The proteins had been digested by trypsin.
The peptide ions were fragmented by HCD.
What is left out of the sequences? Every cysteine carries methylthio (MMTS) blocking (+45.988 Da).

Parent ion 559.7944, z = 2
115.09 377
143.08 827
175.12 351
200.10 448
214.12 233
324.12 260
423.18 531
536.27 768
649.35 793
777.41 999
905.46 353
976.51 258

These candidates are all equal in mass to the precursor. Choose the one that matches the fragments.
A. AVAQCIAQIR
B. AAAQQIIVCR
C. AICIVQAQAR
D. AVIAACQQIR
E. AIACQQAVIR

Selected: B, AAAQQIIVCR. b and y ion matches: 1 for A, 10 for B, 1 for C, 1 for D and 1 for E.

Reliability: confident
Labelled peaks:
ion	m/z
a2	115.09
b2	143.08
y1	175.12
internal AQ	200.10
b3	214.12
y2	324.12
y3	423.18
y4	536.27
y5	649.35
y6	777.41
y7	905.46
y8	976.51